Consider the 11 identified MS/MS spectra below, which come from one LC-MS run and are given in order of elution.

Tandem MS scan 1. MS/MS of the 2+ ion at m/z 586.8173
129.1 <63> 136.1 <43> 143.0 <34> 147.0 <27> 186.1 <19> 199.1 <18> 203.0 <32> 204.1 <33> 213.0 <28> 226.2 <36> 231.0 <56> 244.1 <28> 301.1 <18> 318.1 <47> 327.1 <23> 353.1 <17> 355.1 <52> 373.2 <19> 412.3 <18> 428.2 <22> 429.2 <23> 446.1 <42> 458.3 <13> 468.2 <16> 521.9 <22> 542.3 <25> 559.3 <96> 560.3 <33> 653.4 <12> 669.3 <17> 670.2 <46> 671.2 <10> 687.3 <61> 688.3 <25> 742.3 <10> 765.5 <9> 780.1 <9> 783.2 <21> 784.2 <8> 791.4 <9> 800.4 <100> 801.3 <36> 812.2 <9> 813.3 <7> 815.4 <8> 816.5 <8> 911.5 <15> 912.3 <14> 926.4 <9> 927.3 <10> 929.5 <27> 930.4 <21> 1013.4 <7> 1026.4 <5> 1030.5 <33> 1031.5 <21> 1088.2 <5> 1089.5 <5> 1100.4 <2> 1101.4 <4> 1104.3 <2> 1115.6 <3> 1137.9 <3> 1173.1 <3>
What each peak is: 147.0 = y1; 204.1 = y2; 318.1 = y3; 446.1 = y4; 559.3 = y5; 687.3 = y6; 800.4 = y7; 929.5 = y8; 1030.5 = y9; 143.0 = b2; 244.1 = b3; 373.2 = b4; 1026.4 = b10; 129.1 = y1-18; 186.1 = y2-18; 301.1 = y3-17; 428.2 = y4-18; 429.2 = y4-17; 911.5 = y8-18; 1013.4 = y9-17; 226.2 = b3-18; 355.1 = b4-18; 468.2 = b5-18; 458.3 = a5; 542.3 = y5-17 or y10-18^2+; 560.3 = y5 iso1; 688.3 = y6 iso1; 801.3 = y7 iso1; 1031.5 = y9 iso1
Plausible peptides: {"AATELQLQNGK": "99%"}
Precursor error: +0.3 ppm | Explained intensity: 65% | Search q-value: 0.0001

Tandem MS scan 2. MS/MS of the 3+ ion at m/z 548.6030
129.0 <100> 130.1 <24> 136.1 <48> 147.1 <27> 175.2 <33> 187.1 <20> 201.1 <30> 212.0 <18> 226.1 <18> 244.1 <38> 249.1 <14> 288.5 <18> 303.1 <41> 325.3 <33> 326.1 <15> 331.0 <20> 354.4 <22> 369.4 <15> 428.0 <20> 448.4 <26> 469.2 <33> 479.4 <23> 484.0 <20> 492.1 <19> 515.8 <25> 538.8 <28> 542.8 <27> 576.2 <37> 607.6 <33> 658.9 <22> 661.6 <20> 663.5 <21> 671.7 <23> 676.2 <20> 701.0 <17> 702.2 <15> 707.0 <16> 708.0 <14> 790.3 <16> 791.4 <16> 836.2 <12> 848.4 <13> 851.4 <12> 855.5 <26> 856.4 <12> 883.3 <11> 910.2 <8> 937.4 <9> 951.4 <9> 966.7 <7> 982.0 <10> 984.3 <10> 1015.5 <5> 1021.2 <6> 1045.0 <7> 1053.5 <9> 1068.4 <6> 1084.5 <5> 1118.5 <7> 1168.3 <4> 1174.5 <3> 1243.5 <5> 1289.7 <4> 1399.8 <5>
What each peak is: 175.2 = y1; 303.1 = y2; 790.3 = y7; 937.4 = y8; 469.2 = y8^2+; 354.4 = b6^2+; 428.0 = b7^2+; 671.7 = b12^2+; 288.5 = y5^2+ or b5^2+; 576.2 = y5 or b5; 542.8 = precursor-18^3+
Plausible peptides: {"HLHTSMFTISADQR": "90%"}
Precursor error: -0.9 ppm | Explained intensity: 23% | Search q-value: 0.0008

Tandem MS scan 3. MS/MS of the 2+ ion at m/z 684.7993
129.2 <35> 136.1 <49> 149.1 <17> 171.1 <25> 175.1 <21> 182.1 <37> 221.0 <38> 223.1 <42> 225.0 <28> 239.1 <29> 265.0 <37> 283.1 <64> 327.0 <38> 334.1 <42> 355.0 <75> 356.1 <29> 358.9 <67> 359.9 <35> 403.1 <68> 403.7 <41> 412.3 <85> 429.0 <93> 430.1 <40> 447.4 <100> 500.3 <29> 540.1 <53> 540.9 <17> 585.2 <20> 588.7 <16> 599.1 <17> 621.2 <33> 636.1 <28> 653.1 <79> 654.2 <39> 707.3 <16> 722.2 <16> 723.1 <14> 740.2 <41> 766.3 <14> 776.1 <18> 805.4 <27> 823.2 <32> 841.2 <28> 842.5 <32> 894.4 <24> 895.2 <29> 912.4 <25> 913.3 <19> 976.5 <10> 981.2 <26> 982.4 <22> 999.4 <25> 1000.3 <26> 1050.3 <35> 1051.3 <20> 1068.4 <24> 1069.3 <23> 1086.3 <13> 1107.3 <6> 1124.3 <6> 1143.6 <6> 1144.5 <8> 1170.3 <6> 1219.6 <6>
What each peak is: 182.1 = y1; 283.1 = y2; 239.1 = b2; 540.1 = b5; 653.1 = b6; 740.2 = b7; 841.2 = b8; 912.4 = b9; 999.4 = b10; 500.3 = b10^2+; 1086.3 = b11; 221.0 = b2-18; 722.2 = b7-18; 894.4 = b9-18; 981.2 = b10-18; 1068.4 = b11-18; 1170.3 = b12-17; 136.1 = imm(Y); 540.9 = b5 iso1; 654.2 = b6 iso1
Plausible peptides: {"HTDDALSTASSTY": "99%"}
Precursor error: -0.0 ppm | Explained intensity: 32% | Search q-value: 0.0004

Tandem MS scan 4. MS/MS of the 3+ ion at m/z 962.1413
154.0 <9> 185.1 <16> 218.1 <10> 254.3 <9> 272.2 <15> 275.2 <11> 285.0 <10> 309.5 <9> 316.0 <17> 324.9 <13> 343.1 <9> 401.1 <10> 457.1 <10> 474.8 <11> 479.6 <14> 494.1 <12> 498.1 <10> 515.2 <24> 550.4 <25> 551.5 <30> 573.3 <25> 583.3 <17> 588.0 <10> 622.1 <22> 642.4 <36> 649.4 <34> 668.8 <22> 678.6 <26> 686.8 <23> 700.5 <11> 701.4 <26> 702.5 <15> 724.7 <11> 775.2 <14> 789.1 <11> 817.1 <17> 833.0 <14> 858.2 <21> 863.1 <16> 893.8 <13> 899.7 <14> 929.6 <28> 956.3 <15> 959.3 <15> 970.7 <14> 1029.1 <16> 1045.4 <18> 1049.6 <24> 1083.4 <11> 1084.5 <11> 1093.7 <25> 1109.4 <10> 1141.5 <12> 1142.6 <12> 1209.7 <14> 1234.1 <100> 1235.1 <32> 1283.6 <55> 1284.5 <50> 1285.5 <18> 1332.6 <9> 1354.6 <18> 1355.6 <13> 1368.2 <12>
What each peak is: 275.2 = y2; 701.4 = y6; 1283.6 = y14; 642.4 = y14^2+; 1354.6 = y15; 1084.5 = y26^2+; 1234.1 = y30^2+; 185.1 = b2; 272.2 = b3; 686.8 = b17^2+; 401.1 = b4-18; 515.2 = y4-18 or b12^2+; 1141.5 = y28^2+ or b29^2+; 956.3 = precursor-18^3+; 702.5 = y6 iso1; 1284.5 = y14 iso1; 1355.6 = y15 iso1
Plausible peptides: {"LASM[Oxidation]PSGGAVAAAASGGSAAPAAGGSAAPAEEKK": "90%"}
Precursor error: -0.4 ppm | Explained intensity: 37% | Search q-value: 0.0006

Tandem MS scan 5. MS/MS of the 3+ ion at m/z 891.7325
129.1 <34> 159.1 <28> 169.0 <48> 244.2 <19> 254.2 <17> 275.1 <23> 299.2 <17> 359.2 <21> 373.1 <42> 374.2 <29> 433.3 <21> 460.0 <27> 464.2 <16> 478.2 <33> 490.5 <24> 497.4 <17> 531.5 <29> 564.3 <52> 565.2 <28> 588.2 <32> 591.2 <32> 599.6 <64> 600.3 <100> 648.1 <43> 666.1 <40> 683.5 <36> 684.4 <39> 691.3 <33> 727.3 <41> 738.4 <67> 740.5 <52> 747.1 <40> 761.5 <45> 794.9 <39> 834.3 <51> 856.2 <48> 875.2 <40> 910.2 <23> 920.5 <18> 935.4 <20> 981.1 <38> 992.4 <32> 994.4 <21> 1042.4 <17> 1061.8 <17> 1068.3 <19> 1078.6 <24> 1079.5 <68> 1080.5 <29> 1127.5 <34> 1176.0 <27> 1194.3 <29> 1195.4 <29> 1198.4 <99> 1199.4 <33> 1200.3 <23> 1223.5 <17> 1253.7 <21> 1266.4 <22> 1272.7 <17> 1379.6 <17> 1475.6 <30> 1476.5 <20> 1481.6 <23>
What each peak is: 747.1 = y6; 834.3 = y7; 935.4 = y8; 992.4 = y9; 1079.5 = y10; 1194.3 = y11; 1475.6 = y14; 738.4 = y14^2+; 1042.4 = y19^2+; 373.1 = b4; 591.2 = b6; 433.3 = b8^2+; 490.5 = b9^2+; 564.3 = b10^2+; 1198.4 = b11; 599.6 = b11^2+; 648.1 = b12^2+; 683.5 = b13^2+; 740.5 = b14^2+; 920.5 = b18^2+; 129.1 = y1-18; 169.0 = b2-18; 159.1 = a2; 1080.5 = y10 iso1; 1199.4 = b11 iso1; 1476.5 = y14 iso1
Plausible peptides: {"DAGEFAHHDFAPALDSGTSEEDRAK": "99%"}
Precursor error: +0.7 ppm | Explained intensity: 48% | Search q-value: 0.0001

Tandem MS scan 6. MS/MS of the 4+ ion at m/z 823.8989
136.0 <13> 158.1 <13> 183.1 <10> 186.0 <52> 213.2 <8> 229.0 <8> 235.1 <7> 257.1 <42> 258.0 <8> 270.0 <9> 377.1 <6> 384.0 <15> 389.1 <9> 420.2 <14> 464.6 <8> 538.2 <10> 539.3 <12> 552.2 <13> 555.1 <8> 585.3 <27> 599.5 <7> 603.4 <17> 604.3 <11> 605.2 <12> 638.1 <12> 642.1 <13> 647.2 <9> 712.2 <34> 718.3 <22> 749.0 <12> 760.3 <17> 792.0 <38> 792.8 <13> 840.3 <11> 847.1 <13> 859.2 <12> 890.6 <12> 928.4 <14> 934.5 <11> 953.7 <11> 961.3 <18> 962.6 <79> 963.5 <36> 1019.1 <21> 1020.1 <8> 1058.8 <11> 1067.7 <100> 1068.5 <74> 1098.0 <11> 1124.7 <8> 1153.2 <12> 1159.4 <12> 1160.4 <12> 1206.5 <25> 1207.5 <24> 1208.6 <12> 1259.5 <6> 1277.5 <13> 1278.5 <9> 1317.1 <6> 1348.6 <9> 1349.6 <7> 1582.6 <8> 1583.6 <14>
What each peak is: 389.1 = y3; 585.3 = y5; 1206.5 = y11; 1348.6 = y13; 962.6 = y19^2+; 642.1 = y19^3+; 1019.1 = y20^2+; 1067.7 = y21^2+; 712.2 = y21^3+; 1124.7 = y22^2+; 1153.2 = y23^2+; 186.0 = b2; 257.1 = b3; 420.2 = b4; 605.2 = b6; 1159.4 = b13; 953.7 = y19-18^2+; 158.1 = a2; 229.0 = a3; 792.0 = b18^2+ or y15^2+; 1582.6 = b18 or y15; 136.0 = imm(Y); 1349.6 = y13 iso1
Plausible peptides: {"NAAYGQGGGPDGNPLGGVQPHAAPGNESHPVLEK": "99%"}
Precursor error: +0.2 ppm | Explained intensity: 50% | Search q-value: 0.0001

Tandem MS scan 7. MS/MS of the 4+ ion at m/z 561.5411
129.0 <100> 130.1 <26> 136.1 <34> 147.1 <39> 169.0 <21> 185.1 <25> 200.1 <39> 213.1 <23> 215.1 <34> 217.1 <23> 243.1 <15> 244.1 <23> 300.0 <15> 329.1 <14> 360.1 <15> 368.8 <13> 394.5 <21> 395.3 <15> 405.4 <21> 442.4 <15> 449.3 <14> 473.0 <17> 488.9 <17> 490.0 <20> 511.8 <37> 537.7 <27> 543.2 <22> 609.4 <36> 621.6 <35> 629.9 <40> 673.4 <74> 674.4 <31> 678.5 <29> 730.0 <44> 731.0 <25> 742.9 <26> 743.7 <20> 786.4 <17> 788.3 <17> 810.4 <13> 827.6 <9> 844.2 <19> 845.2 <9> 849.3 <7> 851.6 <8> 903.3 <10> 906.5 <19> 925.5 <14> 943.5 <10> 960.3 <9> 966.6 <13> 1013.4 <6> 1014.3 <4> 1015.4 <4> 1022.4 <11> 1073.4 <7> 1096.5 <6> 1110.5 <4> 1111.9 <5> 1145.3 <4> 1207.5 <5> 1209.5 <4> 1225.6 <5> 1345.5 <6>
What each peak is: 147.1 = y1; 244.1 = y2; 788.3 = y6; 903.3 = y7; 1145.3 = y9; 1345.5 = y11; 673.4 = y11^2+; 449.3 = y11^3+; 730.0 = y12^2+; 786.4 = y13^2+; 1022.4 = y17^2+; 200.1 = b2; 543.2 = b5; 129.0 = y1-18; 906.5 = y15-18^2+; 1013.4 = y17-18^2+; 1209.5 = b11-18
Plausible peptides: {"AQITEEILEAELDHHNRPK": "99%"}
Precursor error: +0.5 ppm | Explained intensity: 35% | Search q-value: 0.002

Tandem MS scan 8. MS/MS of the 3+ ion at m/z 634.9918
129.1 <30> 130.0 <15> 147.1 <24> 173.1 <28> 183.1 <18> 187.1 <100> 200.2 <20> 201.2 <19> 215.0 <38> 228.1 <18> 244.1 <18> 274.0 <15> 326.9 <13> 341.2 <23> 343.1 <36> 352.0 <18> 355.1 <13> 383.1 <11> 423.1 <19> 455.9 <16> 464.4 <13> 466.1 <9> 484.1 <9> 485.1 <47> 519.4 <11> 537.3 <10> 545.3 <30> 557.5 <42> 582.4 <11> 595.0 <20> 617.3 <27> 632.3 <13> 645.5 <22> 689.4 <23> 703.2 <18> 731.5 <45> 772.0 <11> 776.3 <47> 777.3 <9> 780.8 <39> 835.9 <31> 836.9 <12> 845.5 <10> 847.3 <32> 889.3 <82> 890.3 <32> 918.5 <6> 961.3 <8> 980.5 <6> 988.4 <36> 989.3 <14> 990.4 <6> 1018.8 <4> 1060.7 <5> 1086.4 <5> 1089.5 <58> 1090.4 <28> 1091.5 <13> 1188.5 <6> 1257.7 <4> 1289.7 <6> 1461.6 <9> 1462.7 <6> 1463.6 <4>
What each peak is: 147.1 = y1; 352.0 = y6^2+; 889.3 = y8; 988.4 = y9; 1089.5 = y10; 545.3 = y10^2+; 1188.5 = y11; 595.0 = y11^2+; 1289.7 = y12; 645.5 = y12^2+; 1461.6 = y14; 731.5 = y14^2+; 780.8 = y15^2+; 215.0 = b2; 343.1 = b3; 129.1 = y1-18; 772.0 = y15-18^2+; 187.1 = a2; 703.2 = y6 or y13^2+; 890.3 = y8 iso1; 989.3 = y9 iso1; 1090.4 = y10 iso1; 1462.7 = y14 iso1
Plausible peptides: {"DVQVGDTVTVGECRPLSK": "99%"}
Precursor error: +1.0 ppm | Explained intensity: 52% | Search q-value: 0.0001

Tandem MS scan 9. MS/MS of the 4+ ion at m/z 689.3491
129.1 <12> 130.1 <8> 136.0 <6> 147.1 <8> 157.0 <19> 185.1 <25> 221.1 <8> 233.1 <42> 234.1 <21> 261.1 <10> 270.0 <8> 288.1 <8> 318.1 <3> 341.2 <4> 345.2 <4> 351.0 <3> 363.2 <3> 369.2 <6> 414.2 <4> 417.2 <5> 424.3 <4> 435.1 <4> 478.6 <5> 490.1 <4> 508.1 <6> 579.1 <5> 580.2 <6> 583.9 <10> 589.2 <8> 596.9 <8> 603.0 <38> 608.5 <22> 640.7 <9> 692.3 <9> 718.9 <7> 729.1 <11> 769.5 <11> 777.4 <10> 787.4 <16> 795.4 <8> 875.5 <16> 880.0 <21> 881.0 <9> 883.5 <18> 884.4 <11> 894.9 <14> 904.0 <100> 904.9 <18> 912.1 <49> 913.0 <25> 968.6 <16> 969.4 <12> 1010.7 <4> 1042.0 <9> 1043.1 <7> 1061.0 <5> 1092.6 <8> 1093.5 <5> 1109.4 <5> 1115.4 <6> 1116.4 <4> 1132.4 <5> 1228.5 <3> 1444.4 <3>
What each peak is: 147.1 = y1; 363.2 = y3; 777.4 = y14^2+; 883.5 = y16^2+; 912.1 = y17^2+; 608.5 = y17^3+; 968.6 = y18^2+; 1042.0 = y19^2+; 1092.6 = y20^2+; 729.1 = y20^3+; 185.1 = b2; 129.1 = y1-18; 345.2 = y3-18; 157.0 = a2
Plausible peptides: {"LAAESVTFIGPDTHAIHAM[Oxidation]GDKIESK": "90%"}
Precursor error: -0.8 ppm | Explained intensity: 28% | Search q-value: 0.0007

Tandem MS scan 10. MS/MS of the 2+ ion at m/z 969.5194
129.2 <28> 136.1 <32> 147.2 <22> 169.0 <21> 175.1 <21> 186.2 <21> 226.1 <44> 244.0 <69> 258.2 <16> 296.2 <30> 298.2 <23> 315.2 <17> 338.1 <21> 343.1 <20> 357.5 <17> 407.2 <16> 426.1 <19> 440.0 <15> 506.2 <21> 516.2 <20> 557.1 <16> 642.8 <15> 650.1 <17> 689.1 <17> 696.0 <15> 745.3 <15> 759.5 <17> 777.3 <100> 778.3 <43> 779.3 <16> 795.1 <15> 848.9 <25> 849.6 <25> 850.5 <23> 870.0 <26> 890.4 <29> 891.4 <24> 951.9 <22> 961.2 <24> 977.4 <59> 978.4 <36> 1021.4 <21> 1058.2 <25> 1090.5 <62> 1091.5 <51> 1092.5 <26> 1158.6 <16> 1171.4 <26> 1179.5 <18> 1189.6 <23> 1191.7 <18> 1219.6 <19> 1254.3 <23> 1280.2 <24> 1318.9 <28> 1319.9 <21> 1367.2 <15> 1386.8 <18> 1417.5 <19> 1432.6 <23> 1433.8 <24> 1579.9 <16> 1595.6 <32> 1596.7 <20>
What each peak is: 175.1 = y1; 338.1 = y2; 777.3 = y6; 890.4 = y7; 977.4 = y8; 1090.5 = y9; 1189.6 = y10; 1432.6 = y12; 1595.6 = y13; 244.0 = b3; 343.1 = b4; 506.2 = b5; 136.1 = imm(Y); 778.3 = y6 iso1; 978.4 = y8 iso1; 1091.5 = y9 iso1; 1433.8 = y12 iso1; 1596.7 = y13 iso1
Plausible peptides: {"ATAVYDQVLSIPTQLYR": "98%"}
Precursor error: -0.8 ppm | Explained intensity: 42% | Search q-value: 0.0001

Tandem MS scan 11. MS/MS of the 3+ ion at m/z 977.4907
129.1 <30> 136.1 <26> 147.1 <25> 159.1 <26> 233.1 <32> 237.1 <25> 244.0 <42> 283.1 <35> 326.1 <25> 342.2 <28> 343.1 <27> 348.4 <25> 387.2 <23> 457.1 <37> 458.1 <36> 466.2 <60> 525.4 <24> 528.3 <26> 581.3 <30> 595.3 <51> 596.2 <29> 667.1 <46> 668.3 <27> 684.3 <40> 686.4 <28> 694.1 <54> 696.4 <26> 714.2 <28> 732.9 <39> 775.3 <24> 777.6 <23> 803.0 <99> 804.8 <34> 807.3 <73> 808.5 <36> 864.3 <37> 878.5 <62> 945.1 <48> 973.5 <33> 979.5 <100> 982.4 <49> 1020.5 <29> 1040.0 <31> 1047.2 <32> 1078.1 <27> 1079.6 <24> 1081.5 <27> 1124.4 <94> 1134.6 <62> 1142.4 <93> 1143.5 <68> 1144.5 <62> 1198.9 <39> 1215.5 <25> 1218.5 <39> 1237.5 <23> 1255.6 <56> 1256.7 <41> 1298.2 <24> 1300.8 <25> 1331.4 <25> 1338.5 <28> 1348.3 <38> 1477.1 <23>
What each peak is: 466.2 = y4; 595.3 = y5; 807.3 = y7; 979.5 = y9; 1142.4 = y10; 1255.6 = y11; 1124.4 = y21^2+; 1237.5 = y23^2+; 244.0 = b2; 457.1 = b4; 684.3 = b6; 803.0 = b15^2+; 528.3 = a5; 878.5 = y8 or y16^2+; 136.1 = imm(Y); 159.1 = imm(W); 808.5 = y7 iso1; 1143.5 = y10 iso1; 1256.7 = y11 iso1
Plausible peptides: {"WGVNVQPYSGSPANFAIYTALVEPHGR": "90%"}
Precursor error: -0.3 ppm | Explained intensity: 42% | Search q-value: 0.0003

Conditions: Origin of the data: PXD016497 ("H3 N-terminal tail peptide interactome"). Sample: Xenopus laevis. The sample: material: egg extract; extract: biotinylated H3.3 N-terminal tail peptide pull-down, streptavidin beads. Enzyme used for proteolysis: trypsin. The measurements used Orbitrap Fusion as the mass spectrometer and HCD for fragmentation. Fragment m/z values are accurate only to about 0.5.